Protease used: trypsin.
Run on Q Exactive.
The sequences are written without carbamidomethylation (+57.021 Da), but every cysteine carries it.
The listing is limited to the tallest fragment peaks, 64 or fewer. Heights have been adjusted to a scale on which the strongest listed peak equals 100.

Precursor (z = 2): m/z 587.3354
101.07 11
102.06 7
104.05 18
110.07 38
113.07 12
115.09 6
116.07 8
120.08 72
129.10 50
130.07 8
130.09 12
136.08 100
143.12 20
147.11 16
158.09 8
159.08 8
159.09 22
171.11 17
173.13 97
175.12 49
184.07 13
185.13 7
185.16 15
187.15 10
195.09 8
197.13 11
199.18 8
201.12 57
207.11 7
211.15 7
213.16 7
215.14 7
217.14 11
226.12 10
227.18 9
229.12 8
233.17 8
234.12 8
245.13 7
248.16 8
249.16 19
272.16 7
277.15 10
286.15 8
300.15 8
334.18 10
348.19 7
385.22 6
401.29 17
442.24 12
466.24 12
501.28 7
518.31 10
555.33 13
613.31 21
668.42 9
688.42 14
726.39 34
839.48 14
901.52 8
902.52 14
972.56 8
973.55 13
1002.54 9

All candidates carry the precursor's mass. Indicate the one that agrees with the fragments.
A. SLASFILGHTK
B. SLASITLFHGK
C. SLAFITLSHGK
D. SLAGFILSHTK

A

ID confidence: firm
Assigned peaks:
mz,ion
147.11,y1
248.16,y2
385.22,y3
442.24,y4
555.33,y5
668.42,y6
902.52,y8
973.55,y9
201.12,b2
272.16,b3
129.10,y1-18
130.09,y1-17
173.13,a2
348.19,int(SFI)
110.07,immonium H
120.08,immonium F